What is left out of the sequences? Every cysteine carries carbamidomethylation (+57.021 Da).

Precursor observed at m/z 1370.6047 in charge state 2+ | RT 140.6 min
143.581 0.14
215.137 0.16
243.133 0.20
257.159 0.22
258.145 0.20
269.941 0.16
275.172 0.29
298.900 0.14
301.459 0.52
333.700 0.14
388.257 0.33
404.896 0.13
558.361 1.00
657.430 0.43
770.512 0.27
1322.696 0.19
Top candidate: LEEEDEDQEDGESGCTFLVGLIQK
Chance of being right: 0.90
Modifications: only the fixed ones
Chemical formula: C114H178N28O48S
Monoisotopic mass: 2739.2069 Da
Cleavages seen: 7 of 23
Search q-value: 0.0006
Precursor neutral mass: 2739.195 Da
Peak annotations:
mz,ion
215.137,a2
243.133,b2
257.159,y2-18
258.145,y2-17
275.172,y2
388.257,y3
558.361,y5
657.430,y6
770.512,y7
1322.696,y12

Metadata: Sample species: Sus scrofa domesticus. The proteins had been digested by trypsin. The spectra come from Q Exactive HF, and fragmentation was by HCD.